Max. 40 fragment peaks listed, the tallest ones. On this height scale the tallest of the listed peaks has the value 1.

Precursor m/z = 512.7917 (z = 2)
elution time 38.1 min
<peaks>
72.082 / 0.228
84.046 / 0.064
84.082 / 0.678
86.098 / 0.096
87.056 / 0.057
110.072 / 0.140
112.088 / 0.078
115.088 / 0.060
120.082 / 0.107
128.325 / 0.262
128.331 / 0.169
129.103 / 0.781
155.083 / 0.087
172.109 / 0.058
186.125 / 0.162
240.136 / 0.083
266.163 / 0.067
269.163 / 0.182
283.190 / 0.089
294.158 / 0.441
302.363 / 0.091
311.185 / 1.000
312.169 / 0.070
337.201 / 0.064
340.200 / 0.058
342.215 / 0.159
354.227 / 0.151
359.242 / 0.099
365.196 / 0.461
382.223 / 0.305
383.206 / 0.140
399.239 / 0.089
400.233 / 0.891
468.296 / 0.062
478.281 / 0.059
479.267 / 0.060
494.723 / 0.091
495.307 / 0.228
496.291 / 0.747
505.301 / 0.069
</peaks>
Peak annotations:
y5: 505.30
b2-18: 240.14
V immonium: 72.08
E-18 immonium: 84.05
K-17 immonium: 84.08
L/I immonium: 86.10
Proposed peptide: KEYVGKTSL
Estimated probability: 60%
Close rivals: nothing close
Precursor neutral mass: 1023.569 Da

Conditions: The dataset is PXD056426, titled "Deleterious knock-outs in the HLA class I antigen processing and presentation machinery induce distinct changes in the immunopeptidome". Source organism: Homo sapiens. The study examines how knocking out single genes of the HLA class I antigen processing and presentation machinery (B2M, TAP1, TAP2, TAPBP, IRF2, PDIA3, ERAP1, GANAB, SPPL3, CANX, CALR) in isogenic HAP1 cells changes the presented immunopeptidome compared with wild type cells. Three biological replicates per clone were immunoprecipitated for HLA-I peptides and measured by DDA and DIA, alongside shotgun proteomics. Conditions of this sample: strain: HAP1; material: cultured cells; extract: HLA class I immunopeptides (W6/32 immunoprecipitation). A protease was not used on the sample before the peptides were measured. Measured on Q Exactive HF (HCD).